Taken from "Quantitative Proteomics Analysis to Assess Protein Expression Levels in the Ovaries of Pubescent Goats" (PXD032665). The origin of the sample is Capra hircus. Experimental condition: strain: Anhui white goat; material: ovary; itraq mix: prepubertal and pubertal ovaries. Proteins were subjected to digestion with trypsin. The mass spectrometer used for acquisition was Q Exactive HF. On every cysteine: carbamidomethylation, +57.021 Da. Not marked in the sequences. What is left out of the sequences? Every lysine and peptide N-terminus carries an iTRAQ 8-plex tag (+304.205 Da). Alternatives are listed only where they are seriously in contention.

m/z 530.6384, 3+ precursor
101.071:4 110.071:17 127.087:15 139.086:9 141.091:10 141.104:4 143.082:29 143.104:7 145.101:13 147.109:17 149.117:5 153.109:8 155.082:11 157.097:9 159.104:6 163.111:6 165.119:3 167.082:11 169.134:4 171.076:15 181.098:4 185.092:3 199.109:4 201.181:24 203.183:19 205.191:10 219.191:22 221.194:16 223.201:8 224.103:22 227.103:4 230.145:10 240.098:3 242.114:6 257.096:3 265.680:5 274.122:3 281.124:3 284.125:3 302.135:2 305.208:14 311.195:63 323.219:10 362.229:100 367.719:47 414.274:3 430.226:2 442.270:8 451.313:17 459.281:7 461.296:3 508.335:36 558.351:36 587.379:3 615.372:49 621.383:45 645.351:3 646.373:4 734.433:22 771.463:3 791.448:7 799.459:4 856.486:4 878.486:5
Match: GPVGPSGP[Oxidation]P[Oxidation]GK
Assignment confidence: 90%
Modified residues: oxidation on P8 and oxidation on P9; Calculated mass: 1588.9034 Da; Intensity explained: 67%; Backbone bonds with an ion: 10 of 10; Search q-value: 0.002; Order not shown by the fragments: none
Peak labels:
- 127.09: GP-CO internal
- 143.08: GP[Oxidation]-CO internal
- 155.08: GP internal
- 157.10: VG internal
- 167.08: PS-H2O internal
- 171.08: GP[Oxidation] internal
- 185.09: PS internal
- 224.10: GPS-H2O internal
- 227.10: P[Oxidation]P[Oxidation] internal
- 242.11: GPS internal
- 305.21: intact tag
- 311.20: y3²⁺
- 362.23: b1
- 367.72: y4²⁺
- 451.31: y1
- 459.28: b2
- 508.34: y2
- 558.35: b3
- 587.38: a4
- 615.37: b4
- 621.38: y3
- 734.43: y4
- 771.46: a6
- 791.45: y5
- 799.46: b6
- 856.49: b7
- 878.49: y6